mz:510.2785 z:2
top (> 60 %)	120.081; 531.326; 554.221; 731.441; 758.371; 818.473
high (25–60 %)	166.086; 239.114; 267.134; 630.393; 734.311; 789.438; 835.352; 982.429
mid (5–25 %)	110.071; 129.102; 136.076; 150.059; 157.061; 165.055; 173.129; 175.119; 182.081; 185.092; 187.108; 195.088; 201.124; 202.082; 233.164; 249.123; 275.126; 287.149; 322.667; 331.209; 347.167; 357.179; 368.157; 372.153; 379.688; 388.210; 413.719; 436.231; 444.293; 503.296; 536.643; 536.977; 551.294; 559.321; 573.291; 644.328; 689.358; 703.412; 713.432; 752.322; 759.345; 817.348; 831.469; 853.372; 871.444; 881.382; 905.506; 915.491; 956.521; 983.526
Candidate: NSSTVSIVGR
How sure: 99%
Modifications: none
Chemical formula: C41H74N14O16
Intensity explained: 27%
Bonds covered: 8 of 9
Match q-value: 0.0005
From protein: DmX-like protein 2 (DMXL2, Q8TDJ6)
Location: 1061-1070
Assigned peaks: 175.12 -> y1, 202.08 -> b2, 331.21 -> y3, 372.15 -> b4-H2O, 444.29 -> y4, 531.33 -> y5, 630.39 -> y6, 713.43 -> y7-H2O, 731.44 -> y7, 818.47 -> y8, 905.51 -> y9
Probable co-eluting peptide: THEGEPTTF [z=2] - 166.09 -> y1, 239.11 -> b2, 267.13 -> y2, 368.16 -> b3, 554.22 -> b5, 752.32 -> b7, 853.37 -> b8

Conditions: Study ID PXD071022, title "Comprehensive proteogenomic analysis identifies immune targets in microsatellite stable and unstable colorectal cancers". Organism: Homo sapiens. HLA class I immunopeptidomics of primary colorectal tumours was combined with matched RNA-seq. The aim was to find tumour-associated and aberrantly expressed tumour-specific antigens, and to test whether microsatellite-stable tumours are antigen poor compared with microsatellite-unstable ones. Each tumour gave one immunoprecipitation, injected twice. Recorded for this sample: material: primary tumor tissue (colon); clinical group: colorectal adenocarcinoma; extract: HLA class I peptides (W6/32 immunoprecipitation). There was no protease digestion in this experiment. MS used: Orbitrap Ascend.